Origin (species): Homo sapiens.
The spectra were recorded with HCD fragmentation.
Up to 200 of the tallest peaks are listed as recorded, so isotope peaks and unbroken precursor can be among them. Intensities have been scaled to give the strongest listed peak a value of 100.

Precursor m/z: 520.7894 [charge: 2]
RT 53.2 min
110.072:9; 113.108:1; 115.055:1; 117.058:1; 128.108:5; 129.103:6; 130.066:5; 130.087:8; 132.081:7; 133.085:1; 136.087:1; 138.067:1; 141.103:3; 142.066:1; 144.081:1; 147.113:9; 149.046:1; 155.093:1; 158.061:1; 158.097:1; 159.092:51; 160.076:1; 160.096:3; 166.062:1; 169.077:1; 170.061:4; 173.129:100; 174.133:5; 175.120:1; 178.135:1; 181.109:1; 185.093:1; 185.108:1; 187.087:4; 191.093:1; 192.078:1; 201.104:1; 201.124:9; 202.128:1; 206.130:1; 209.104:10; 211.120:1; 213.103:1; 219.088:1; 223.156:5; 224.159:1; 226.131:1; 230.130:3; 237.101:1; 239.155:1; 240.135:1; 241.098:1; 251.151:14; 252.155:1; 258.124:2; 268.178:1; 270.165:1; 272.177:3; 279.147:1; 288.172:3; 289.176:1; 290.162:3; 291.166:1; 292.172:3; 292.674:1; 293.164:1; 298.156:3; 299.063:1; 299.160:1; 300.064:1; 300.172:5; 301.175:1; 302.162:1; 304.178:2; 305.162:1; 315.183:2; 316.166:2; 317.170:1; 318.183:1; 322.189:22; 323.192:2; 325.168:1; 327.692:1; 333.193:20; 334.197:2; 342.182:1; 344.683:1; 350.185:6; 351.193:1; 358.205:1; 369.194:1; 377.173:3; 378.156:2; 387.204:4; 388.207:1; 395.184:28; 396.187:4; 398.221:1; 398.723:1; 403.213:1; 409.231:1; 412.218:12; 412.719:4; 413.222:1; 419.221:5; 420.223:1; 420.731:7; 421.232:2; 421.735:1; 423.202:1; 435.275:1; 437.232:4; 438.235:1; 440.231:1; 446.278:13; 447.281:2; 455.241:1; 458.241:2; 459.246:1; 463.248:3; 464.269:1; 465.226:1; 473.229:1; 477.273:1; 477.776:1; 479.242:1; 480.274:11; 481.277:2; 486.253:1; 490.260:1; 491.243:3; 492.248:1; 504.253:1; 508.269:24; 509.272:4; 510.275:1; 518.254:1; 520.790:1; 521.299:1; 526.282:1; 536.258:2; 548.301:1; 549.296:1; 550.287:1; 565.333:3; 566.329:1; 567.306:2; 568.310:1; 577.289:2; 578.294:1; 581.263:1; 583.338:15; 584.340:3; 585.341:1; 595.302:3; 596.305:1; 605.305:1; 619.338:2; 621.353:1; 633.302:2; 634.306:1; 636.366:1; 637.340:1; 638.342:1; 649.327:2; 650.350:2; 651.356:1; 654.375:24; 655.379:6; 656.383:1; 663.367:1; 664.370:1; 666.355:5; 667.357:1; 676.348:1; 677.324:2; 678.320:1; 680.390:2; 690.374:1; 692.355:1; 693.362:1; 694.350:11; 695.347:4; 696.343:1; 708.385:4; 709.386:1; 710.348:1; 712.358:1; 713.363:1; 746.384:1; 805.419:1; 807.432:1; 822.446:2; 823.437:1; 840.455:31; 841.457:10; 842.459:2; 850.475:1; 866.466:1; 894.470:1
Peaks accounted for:
- 147.113: y1 +K
- 333.193: y2 +W
- 446.278: y3 +L
- 583.338: y4 +H
- 292.172: y4^2
- 654.375: y5 +A
- 327.692: y5^2
- 840.455: y6 +W
- 420.731: y6^2
- 477.273: y7^2 +L
- 201.124: b2 +SL
- 387.204: b3 +W
- 458.241: b4 +A
- 595.302: b5 +H
- 298.156: b5^2
- 708.385: b6 +L
- 894.470: b7 +W
- 129.103: y1-H2O
- 130.087: y1-NH3
- 315.183: y2-H2O
- 316.166: y2-NH3
- 412.218: y6-NH3^2
- 369.194: b3-H2O
- 440.231: b4-H2O
- 577.289: b5-H2O
- 690.374: b6-H2O
- 173.129: a2
- 567.306: a5
- 680.390: a6
- 866.466: a7
- 520.790: precursor^2
- 181.109: int AH-CO
- 209.104: int AH
- 223.156: int HL-CO
- 230.130: int WA-CO
- 251.151: int HL
- 258.124: int WA
- 272.177: int LW-CO
- 300.172: int LW
- 322.189: int AHL
- 395.184: int WAH
- 437.232: int HLW
- 508.269: int LWAH
- 110.072: imm H
- 159.092: imm W
- 160.096: imm W 13C
- 174.133: a2 13C
- 202.128: b2 13C
- 224.159: int HL-CO 13C
- 252.155: int HL 13C
- 292.674: y4^2 13C
- 301.175: int LW 13C
- 317.170: y2-NH3 13C
- 323.192: int AHL 13C
- 334.197: y2 13C
- 388.207: b3 13C
- 396.187: int WAH 13C
- 412.719: y6-NH3^2 13C
- 413.222: y6-NH3^2 13C2
- 421.232: y6^2 13C
- 421.735: y6^2 13C2
- 438.235: int HLW 13C
- 447.281: y3 13C
- 459.246: b4 13C
- 477.776: y7^2 13C
- 509.272: int LWAH 13C
- 510.275: int LWAH 13C2
- 568.310: a5 13C
- 578.294: b5-H2O 13C
- 584.340: y4 13C
- 585.341: y4 13C2
- 596.305: b5 13C
- 655.379: y5 13C
- 656.383: y5 13C2
- 709.386: b6 13C
- 841.457: y6 13C
- 842.459: y6 13C2
Suggested sequence: SLWAHLWK - 99%
Modifications: none
Calculated mass: 1039.5603 Da
Precursor error: +3.8 ppm
Intensity explained: 76%
Protein match: Phosphatidylinositol-3-phosphate phosphatase MTMR7 (MTMR7, Q9Y216)
Protein positions: 458-465
Protein's organism: Homo sapiens
Order not shown by the fragments: none